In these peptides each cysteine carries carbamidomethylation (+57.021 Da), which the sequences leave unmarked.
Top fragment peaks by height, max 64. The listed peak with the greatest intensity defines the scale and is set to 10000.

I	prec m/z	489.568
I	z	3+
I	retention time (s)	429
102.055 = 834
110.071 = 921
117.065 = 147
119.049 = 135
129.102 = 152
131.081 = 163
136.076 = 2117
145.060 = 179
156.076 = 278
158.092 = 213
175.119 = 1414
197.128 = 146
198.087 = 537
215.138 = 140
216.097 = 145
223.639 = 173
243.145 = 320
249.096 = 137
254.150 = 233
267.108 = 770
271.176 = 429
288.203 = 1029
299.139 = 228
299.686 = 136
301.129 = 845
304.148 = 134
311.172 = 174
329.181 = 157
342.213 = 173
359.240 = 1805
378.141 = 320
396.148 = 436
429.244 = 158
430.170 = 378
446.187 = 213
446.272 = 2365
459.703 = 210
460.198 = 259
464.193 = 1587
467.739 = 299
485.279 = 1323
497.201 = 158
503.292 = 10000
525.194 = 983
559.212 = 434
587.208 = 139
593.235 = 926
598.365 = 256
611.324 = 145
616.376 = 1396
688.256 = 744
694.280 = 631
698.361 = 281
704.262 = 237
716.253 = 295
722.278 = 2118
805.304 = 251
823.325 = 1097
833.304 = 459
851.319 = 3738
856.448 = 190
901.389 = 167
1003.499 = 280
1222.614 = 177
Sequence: YYHEEELGSALR
Probability: 0.99
Other candidates: none close
PTMs: none | Chemical formula: C65H95N17O22 | Theoretical neutral mass: 1465.6838 Da | Share of listed intensity explained: 90% | Measured neutral mass: 1465.682 Da
Assigned peaks:
* 102.055 = imm(E)
* 110.071 = imm(H)
* 117.065 = int. GS-CO
* 136.076 = imm(Y)
* 145.060 = int. GS
* 158.092 = y1-NH3+
* 175.119 = y1+
* 198.087 = int. GSA-H2O
* 216.097 = int. GSA
* 223.639 = y4++
* 243.145 = y5-H2O++
* 249.096 = int. HE-H2O
* 267.108 = int. HE
* 271.176 = y2-NH3+
* 288.203 = y2+
* 299.139 = a2+
* 299.686 = y6-H2O++
* 301.129 = int. YH
* 329.181 = int. LGSA
* 342.213 = y3-NH3+
* 359.240 = y3+
* 378.141 = int. HEE-H2O
* 396.148 = int. HEE
* 429.244 = y4-NH3+
* 430.170 = int. YHE
* 446.272 = y4+
* 464.193 = b3+
* 485.279 = y5-H2O+
* 503.292 = y5+
* 525.194 = int. HEEE
* 559.212 = int. YHEE
* 593.235 = b4+
* 598.365 = y6-H2O+
* 616.376 = y6+
* 694.280 = a5+
* 704.262 = b5-H2O+
* 722.278 = b5+
* 823.325 = a6+
* 833.304 = b6-H2O+
* 851.319 = b6+
* 856.448 = y8-H2O+
* 1003.499 = y9+

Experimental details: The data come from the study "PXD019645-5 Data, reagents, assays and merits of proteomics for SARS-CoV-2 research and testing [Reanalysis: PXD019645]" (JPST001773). Peptides were generated by digestion with trypsin. The instrument was Orbitrap Fusion Lumos.